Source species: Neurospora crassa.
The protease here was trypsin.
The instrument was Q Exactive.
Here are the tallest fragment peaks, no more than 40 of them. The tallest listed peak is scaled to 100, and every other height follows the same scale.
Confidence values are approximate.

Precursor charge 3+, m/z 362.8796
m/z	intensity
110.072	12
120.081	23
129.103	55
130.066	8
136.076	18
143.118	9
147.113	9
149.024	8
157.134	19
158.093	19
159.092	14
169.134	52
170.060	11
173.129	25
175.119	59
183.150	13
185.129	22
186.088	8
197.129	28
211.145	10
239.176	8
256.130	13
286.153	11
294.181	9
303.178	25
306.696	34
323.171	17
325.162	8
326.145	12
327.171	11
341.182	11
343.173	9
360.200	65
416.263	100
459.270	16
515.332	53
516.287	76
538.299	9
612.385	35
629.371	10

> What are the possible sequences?
LASSVLGVGQR (0.99)

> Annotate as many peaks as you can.
175.119: y1 +R, 303.178: y2 +Q, 360.200: y3 +G, 459.270: y4 +V, 516.287: y5 +G, 629.371: y6 +L, 185.129: b2 +LA, 158.093: y1-NH3, 286.153: y2-NH3, 343.173: y3-NH3, 341.182: b4-H2O, 157.134: a2

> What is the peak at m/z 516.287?
The identity of the m/z 516.287 peak is y5: the last 5 residues (GVGQR), charge 1+.

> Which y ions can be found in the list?
y1, y2, y3, y4, y5 and y6.

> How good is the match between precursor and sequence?
Using the theoretical m/z of 362.8804, one obtains an error of -2.1 ppm.

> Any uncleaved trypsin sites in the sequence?
Missed cleavages: none.